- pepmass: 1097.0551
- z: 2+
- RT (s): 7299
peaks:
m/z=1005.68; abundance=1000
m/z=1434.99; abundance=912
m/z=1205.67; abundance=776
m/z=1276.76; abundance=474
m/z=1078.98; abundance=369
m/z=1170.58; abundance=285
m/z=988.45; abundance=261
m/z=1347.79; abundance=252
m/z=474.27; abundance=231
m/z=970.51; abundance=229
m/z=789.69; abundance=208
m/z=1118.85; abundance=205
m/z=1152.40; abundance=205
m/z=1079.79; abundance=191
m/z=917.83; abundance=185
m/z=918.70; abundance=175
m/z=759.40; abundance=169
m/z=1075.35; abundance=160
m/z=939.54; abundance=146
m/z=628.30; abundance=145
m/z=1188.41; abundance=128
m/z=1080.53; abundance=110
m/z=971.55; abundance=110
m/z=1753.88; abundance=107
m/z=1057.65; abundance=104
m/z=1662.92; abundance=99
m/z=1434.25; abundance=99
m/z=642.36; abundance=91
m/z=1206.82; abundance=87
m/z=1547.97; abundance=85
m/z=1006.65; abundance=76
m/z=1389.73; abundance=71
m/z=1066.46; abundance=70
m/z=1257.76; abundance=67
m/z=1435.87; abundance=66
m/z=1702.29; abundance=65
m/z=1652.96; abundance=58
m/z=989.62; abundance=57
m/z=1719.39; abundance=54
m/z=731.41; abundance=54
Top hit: SIDSGADISAASISEFLTGAFK[Label:13C(6)] - confident, 99%
Chemical formula: C90[13C]6H151N23O35
Calculated monoisotopic mass: 2192.0944 Da
Protein's organism: Saccharomyces cerevisiae
Precursor neutral mass: 2192.096 Da
Order not shown by the fragments: S1-D3, S4-A6, S14-E15, L17-K22
Identified fragments: b7-H2O at 628.30, y6 at 642.36, a8 at 731.41, b8 at 759.40, y7 at 789.69, y19++ at 939.54, b11-H2O at 970.51, b11-H2O M+1 at 971.55, b11 at 988.45, b11 M+1 at 989.62, y9 at 1005.68, y9 M+1 at 1006.65, b12-H2O at 1057.65, b12 at 1075.35, y10 at 1118.85, b13-H2O at 1170.58, b13 at 1188.41, y11 at 1205.67, y11 M+1 at 1206.82, b14-H2O at 1257.76, y12 at 1276.76, y13 at 1347.79, y14 at 1434.99, y14 M+1 at 1435.87, y15 at 1547.97, y16 at 1662.92

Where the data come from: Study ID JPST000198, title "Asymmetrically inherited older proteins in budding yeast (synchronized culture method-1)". Organism of origin: Saccharomyces cerevisiae. Experimental condition: material: mother cells; treatment: alpha-factor synchronization; time: one cell cycle after G1 release; fraction: fraction 2. Protein cleavage by trypsin. Measurements were performed with LTQ Orbitrap as the instrument. Fragment m/z values are accurate only to about 0.5.